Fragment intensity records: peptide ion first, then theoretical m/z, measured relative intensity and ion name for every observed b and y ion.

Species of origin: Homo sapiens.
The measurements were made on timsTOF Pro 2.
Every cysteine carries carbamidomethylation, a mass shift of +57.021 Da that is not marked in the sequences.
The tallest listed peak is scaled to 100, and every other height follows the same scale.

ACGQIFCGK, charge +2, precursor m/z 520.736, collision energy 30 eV
364.1649: 100 <y3>,
417.1551: 50 <b4>,
511.2333: 18 <y4>,
624.3174: 41 <y5>,
809.3975: 78 <y7>,
969.4281: 33 <y8>

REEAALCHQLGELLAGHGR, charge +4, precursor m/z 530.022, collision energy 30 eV
369.1993: 40 <y3>,
426.2208: 91 <y4>,
455.2487: 68 <y9(2+)>,
484.2244: 56 <b8(2+)>,
486.2307: 19 <b4>,
497.2579: 82 <y5>,
548.2537: 100 <b9(2+)>,
557.2678: 35 <b5>,
610.3420: 63 <y6>,
633.3064: 66 <b11(2+)>,
644.3495: 46 <y12(2+)>,
670.3519: 55 <b6>,
697.8277: 93 <b12(2+)>,
810.9117: 72 <b14(2+)>,
830.3825: 26 <b7>,
846.4303: 32 <b15(2+)>,
967.4414: 24 <b8>

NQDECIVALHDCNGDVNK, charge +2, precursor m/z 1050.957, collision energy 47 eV
360.2242: 36 <y3>,
487.1783: 60 <b4>,
646.3155: 51 <y6>,
647.2090: 74 <b5>,
760.2930: 100 <b6>,
806.3461: 32 <y7>,
859.3615: 30 <b7>,
921.3730: 78 <y8>,
930.3986: 45 <b8>,
1043.4827: 37 <b9>,
1058.4320: 23 <y9>,
1171.5160: 59 <y10>,
1180.5415: 49 <b10>,
1242.5531: 84 <y11>,
1341.6216: 41 <y12>

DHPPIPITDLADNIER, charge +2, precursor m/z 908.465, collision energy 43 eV
175.1190: 64 <y1>,
253.0931: 57 <b2>,
350.1459: 78 <b3>,
447.1987: 63 <b4>,
531.2885: 73 <y4>,
560.2827: 100 <b5>,
646.3155: 54 <y5>,
770.4196: 44 <b7>,
830.4366: 70 <y7>,
871.4672: 42 <b8>,
945.4636: 42 <y8>,
986.4942: 29 <b9>,
1046.5112: 54 <y9>,
1099.5782: 18 <b10>,
1256.6481: 30 <y11>,
1285.6423: 30 <b12>,
1369.7322: 27 <y12>,
1466.7849: 17 <y13>,
1563.8376: 37 <y14>

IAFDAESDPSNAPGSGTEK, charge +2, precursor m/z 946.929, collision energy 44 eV
434.2245: 35 <y4>,
447.2238: 37 <b4>,
518.2609: 61 <b5>,
521.2566: 27 <y5>,
578.2780: 22 <y6>,
647.3035: 44 <b6>,
675.3308: 61 <y7>,
734.3356: 21 <b7>,
746.3679: 20 <y8>,
849.3625: 42 <b8>,
860.4108: 26 <y9>,
946.4153: 35 <b9>,
947.4429: 66 <y10>,
1044.4956: 100 <y11>,
1159.5226: 33 <y12>,
1218.5273: 15 <b12>,
1246.5546: 28 <y13>,
1375.5972: 8 <y14>,
1446.6343: 18 <y15>

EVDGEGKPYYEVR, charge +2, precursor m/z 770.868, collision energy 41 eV
274.1874: 18 <y2>,
401.1667: 18 <b4>,
403.2299: 12 <y3>,
530.2093: 18 <b5>,
566.2933: 10 <y4>,
587.2308: 4 <b6>,
715.3257: 22 <b7>,
729.3566: 11 <y5>,
826.4094: 100 <y6>,
954.5043: 9 <y7>,
975.4418: 17 <b9>,
1011.5258: 15 <y8>,
1138.5051: 5 <b10>,
1140.5684: 16 <y9>,
1197.5898: 10 <y10>,
1312.6168: 13 <y11>

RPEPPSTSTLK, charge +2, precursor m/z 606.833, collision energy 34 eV
254.1611: 51 <b2>,
361.2445: 19 <y3>,
383.2037: 50 <b3>,
480.2565: 24 <b4>,
549.3243: 34 <y5>,
577.3093: 100 <b5>,
664.3413: 91 <b6>,
765.3890: 31 <b7>,
830.4618: 70 <y8>,
852.4210: 46 <b8>,
953.4687: 30 <b9>,
959.5044: 23 <y9>,
1056.5571: 49 <y10>,
1066.5527: 40 <b10>

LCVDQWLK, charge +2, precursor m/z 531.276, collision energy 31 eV
274.1220: 53 <b2>,
446.2762: 24 <y3>,
574.3348: 38 <y4>,
616.2759: 100 <b5>,
689.3617: 55 <y5>,
788.4301: 69 <y6>,
948.4608: 60 <y7>

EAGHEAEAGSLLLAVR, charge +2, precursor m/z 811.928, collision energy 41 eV
345.2245: 75 <y3>,
395.1674: 62 <b4>,
524.2100: 30 <b5>,
595.2471: 45 <b6>,
771.5087: 73 <y7>,
828.5302: 80 <y8>,
899.5673: 65 <y9>,
939.3802: 60 <b10>,
1099.6470: 17 <y11>,
1165.5483: 100 <b12>,
1228.6896: 33 <y12>

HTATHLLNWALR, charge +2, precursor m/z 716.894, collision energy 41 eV
310.1510: 60 <b3>,
411.1987: 61 <b4>,
659.3624: 56 <y5>,
772.4464: 65 <y6>,
885.5305: 92 <y7>,
888.4686: 100 <b8>,
1022.5894: 39 <y8>,
1194.6742: 50 <y10>

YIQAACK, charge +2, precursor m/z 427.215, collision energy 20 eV
277.1547: 17 <b2>,
307.1435: 14 <y2>,
378.1806: 19 <y3>,
405.2133: 8 <b3>,
449.2177: 29 <y4>,
547.2875: 13 <b5>,
577.2762: 100 <y5>,
690.3604: 38 <y6>,
707.3181: 10 <b6>

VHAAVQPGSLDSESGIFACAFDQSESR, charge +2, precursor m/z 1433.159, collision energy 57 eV
308.1717: 36 <b3>,
379.2088: 28 <b4>,
478.2256: 49 <y4>,
478.2773: 34 <b5>,
606.2842: 31 <y5>,
606.3358: 100 <b6>,
721.3111: 19 <y6>,
847.4421: 36 <b9>,
960.5261: 29 <b10>,
1075.5531: 21 <b11>,
1162.5851: 12 <b12>

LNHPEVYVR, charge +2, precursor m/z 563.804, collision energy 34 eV
365.1932: 51 <b3>,
437.2507: 61 <y3>,
665.3617: 8 <y5>,
690.3569: 24 <b6>,
762.4145: 100 <y6>,
899.4734: 16 <y7>

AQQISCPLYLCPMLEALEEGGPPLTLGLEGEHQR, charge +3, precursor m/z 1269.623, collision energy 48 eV
328.1616: 63 <b3>,
441.2456: 100 <b4>,
528.2776: 56 <b5>,
688.3083: 59 <b6>,
780.9101: 54 <y15(2+)>,
898.4451: 27 <b8>,
925.4486: 38 <y8>,
1061.5084: 49 <b9>,
1373.6805: 66 <y25(2+)>,
1560.2806: 77 <y28(2+)>